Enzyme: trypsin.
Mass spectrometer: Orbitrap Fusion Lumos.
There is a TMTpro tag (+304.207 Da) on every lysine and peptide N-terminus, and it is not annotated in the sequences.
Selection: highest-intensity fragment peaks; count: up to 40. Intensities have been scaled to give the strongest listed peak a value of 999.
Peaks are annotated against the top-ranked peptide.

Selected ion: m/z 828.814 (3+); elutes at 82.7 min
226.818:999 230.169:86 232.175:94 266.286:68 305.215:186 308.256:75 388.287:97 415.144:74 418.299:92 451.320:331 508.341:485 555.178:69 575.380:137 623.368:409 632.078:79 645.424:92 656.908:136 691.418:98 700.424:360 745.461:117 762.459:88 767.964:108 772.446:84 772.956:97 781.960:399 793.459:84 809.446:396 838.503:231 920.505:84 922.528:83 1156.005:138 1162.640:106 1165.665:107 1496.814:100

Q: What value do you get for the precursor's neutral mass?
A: Evaluating 3 × (m/z − 1.00728) gives 2483.420 Da.

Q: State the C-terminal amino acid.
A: It is lysine (K).

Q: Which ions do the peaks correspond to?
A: y1 +K (451.320), y2 +G (508.341), y3 +N[Deamidated] (623.368), y4 +W (809.446), y5 +L (922.528), b1 +L (418.299), b5(2+) (575.380), b6(2+) +Y (656.908), b7(2+) +S (700.424), b8(2+) +Y (781.960), b9(2+) +L (838.503), b7-H2O(2+) (691.418), b8-H2O(2+) (772.956), whole tag (305.215)

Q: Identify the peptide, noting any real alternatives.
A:
  LKGLEYSYLWN[Deamidated]GK - 0.99

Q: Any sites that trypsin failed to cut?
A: Cleavage was missed after K2, for a total of 1.